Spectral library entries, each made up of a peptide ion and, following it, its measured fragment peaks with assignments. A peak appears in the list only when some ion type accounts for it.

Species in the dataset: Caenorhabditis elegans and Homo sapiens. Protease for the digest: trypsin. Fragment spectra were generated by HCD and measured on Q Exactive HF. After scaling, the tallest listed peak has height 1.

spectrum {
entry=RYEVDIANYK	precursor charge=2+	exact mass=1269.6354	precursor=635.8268
Product m/z;intensity;annotation
102.056;0.08;immonium E
129.102;0.51;y1-H2O+
130.087;0.34;y1-NH3+
136.076;1.00;immonium Y
147.113;0.65;y1+
186.087;0.11;int(AN)
292.166;0.08;y2-H2O+
310.177;0.38;y2+
407.193;0.09;y3-NH3+
424.216;0.15;y3+
449.215;0.08;b3+
495.258;0.10;y4+
608.341;0.12;y5+
627.312;0.20;prec-NH3++
646.283;0.11;b5-NH3+
663.311;0.78;b5+
776.396;0.30;b6+
819.440;0.11;a7+
847.429;0.38;b7+
933.481;0.15;a8+
961.477;0.58;b8+
}
Est. probability: 0.99

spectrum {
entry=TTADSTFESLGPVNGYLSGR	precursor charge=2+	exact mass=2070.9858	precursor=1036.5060
Product m/z;intensity;annotation
175.121;0.13;y1+
185.092;0.14;b2-H2O+
203.103;0.10;b2+
232.140;0.08;y2+
256.130;0.08;b3-H2O+
277.118;0.05;int(FE)
288.120;0.07;int(TAD)
319.171;0.15;y3+
389.168;0.09;b4+
432.258;0.10;y4+
458.188;0.05;b5-H2O+
652.348;0.13;y6+
766.383;0.15;y7+
962.507;0.44;y9+
1002.497;0.06;y10-NH3+
1019.528;1.00;y10+
1132.611;0.22;y11+
1219.641;0.47;y12+
1348.688;0.30;y13+
1495.756;0.27;y14+
1596.790;0.13;y15+
1683.817;0.10;y16+
}
Est. probability: 0.99